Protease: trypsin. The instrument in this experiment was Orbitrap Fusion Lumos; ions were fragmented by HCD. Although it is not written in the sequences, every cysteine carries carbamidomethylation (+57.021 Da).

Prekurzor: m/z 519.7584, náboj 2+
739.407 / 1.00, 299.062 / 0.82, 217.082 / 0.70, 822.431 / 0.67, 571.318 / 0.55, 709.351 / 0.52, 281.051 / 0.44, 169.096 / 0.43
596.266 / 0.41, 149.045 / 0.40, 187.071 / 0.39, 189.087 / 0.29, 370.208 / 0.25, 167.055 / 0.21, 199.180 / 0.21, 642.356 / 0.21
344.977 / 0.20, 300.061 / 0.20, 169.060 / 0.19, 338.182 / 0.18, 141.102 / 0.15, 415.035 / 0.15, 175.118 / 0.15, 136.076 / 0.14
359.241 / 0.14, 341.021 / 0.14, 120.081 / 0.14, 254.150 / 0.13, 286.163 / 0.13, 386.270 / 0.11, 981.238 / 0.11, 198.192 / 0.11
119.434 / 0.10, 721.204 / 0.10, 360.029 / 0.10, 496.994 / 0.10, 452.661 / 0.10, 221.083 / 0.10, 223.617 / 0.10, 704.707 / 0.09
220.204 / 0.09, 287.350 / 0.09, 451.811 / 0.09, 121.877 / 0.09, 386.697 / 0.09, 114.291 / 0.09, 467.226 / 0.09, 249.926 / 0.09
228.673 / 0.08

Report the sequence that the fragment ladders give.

A precursor at m/z 519.7584 with charge 2+ means a neutral mass of 1037.502 Da.

y ladder from the C-terminus, baseline water + proton = 19.018:
y1 175.118: +156.100 = R
y2 338.182: +163.064 = Y
y3 467.226: +129.044 = E
y4 596.266: +129.040 = E
y5 709.351: +113.085 = L/I
y6 822.431: +113.080 = L/I
What is left from the last y ion to MH+: 216.08 = maybe D + T, or E + S; order not shown

From these steps alone: <216.08>LLEEYR. Read L as L or I.

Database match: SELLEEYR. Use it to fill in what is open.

The gap of 216.08 is SE, calculated 216.075.
The peptide's calculated mass is 1037.503 Da.

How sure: very strong
Fragment ions: y_1 = 175.12, y_2 = 338.18, y_3 = 467.23, y_4 = 596.27, y_5 = 709.35, y_6 = 822.43, b_2 = 217.08, a_2 = 189.09, Imm-Y = 136.08